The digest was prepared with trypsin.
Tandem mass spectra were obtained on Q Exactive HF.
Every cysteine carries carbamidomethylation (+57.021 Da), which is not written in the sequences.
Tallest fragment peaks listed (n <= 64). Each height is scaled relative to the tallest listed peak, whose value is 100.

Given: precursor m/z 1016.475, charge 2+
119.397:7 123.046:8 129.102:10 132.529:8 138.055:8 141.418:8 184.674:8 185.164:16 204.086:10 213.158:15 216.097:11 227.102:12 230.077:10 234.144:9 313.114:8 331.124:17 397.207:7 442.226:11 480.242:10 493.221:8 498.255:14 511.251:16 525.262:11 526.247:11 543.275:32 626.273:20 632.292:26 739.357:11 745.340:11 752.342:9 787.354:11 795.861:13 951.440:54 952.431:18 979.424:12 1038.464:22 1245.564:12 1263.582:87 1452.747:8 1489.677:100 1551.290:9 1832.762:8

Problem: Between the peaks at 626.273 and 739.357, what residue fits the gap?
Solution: The gap equals 113.084 and corresponds to leucine or isoleucine (L/I), which has a residue mass of 113.084.

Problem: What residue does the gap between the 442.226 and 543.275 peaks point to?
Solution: Taking the difference yields 101.049, in agreement with threonine (T), residue mass 101.048.

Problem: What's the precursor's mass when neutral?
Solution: Using (m/z − 1.00728) × 2, the mass is 2030.935 Da.

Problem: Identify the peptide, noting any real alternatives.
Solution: LVDNTPEPQSPDIDGGYSK (confidence 99%)

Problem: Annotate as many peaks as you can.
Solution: y2 = 234.144; y3 = 397.207; y5 = 511.251; y6 = 626.273; y7 = 739.357; y9 = 951.440; y10 = 1038.464; y12 = 1263.582; y12²⁺ = 632.292; y14 = 1489.677; y14²⁺ = 745.340; y15²⁺ = 795.861; b2 = 213.158; b4 = 442.226; b5 = 543.275; y1-H2O = 129.102; y12-H2O = 1245.564; y15-NH3²⁺ = 787.354; b5-H2O = 525.262; b5-NH3 = 526.247; b7-NH3 = 752.342; a2 = 185.164; internal NT = 216.097; internal PE = 227.102; internal DN = 230.077; internal DNT-H2O = 313.114; internal DNT = 331.124

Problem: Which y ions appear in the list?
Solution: y2, y3, y5, y6, y7, y9, y10, y12, y14 and y15.

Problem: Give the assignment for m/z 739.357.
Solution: The annotation at m/z 739.357 is y7, which stands for the last 7 residues (IDGGYSK), charge 1+.

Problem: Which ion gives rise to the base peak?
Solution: At m/z 1489.677: y14, corresponding to the last 14 residues (PEPQSPDIDGGYSK), charge 1+.

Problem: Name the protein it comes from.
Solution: Coadhesin-like (LOC116295811, A0A6P8I3W4, Actinia tenebrosa), residues 154 to 172.